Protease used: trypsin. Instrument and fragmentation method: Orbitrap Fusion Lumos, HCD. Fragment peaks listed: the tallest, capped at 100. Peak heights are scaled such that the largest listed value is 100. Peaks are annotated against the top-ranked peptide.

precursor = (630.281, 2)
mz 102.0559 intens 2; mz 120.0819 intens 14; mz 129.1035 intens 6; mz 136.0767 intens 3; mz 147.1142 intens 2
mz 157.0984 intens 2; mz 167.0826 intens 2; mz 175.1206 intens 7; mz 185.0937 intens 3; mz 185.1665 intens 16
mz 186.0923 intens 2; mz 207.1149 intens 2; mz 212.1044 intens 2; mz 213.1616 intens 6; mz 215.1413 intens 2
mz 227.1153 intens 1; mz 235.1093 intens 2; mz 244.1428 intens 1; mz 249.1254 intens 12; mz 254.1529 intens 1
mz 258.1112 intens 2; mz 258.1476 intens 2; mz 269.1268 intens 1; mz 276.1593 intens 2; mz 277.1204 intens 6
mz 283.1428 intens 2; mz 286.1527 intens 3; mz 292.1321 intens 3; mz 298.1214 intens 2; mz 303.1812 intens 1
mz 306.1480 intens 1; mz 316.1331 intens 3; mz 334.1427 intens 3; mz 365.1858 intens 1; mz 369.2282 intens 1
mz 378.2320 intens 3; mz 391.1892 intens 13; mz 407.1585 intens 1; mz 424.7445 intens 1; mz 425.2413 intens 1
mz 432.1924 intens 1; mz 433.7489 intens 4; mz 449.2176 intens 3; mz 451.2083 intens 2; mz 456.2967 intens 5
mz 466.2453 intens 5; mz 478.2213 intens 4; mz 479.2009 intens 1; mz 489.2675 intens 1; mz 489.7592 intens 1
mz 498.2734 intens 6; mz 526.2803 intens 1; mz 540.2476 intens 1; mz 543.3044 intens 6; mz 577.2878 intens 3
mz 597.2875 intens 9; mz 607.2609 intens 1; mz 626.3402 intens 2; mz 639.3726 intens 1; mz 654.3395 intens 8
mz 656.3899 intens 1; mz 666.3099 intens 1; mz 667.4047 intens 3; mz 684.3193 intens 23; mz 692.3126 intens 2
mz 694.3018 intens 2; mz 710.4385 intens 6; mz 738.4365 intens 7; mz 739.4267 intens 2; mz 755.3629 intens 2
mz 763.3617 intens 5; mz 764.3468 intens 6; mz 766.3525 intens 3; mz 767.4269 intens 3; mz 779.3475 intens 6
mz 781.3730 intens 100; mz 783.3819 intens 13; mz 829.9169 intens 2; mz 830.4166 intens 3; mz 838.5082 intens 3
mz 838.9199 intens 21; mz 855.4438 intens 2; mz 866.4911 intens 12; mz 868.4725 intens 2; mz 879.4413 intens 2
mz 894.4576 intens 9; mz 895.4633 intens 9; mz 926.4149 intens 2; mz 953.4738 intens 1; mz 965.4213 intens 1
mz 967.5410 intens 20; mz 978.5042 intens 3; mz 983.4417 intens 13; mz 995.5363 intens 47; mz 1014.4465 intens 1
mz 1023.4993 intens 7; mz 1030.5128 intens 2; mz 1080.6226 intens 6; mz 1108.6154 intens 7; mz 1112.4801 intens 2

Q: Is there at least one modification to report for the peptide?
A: No modifications to list.

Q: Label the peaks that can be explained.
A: 120.0819 -> immonium F, 983.4417 -> y9, 391.1892 -> y3, 249.1254 -> a2, 129.1035 -> y1-H2O, 277.1204 -> b2, 779.3475 -> y7, 478.2213 -> y4, 316.1331 -> b3-H2O, 577.2878 -> y5, 334.1427 -> b3, 1112.4801 -> y10, 692.3126 -> y6, 276.1593 -> y2, 926.4149 -> y8, 102.0559 -> immonium E, 258.1476 -> y2-H2O, 147.1142 -> y1, 306.1480 -> a3, 965.4213 -> y9-H2O

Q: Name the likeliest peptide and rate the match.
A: FEGFSDVSDEK [high]

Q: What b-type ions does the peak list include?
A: b2 and b3.

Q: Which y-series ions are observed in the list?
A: y1, y2, y3, y4, y5, y6, y7, y8, y9 and y10.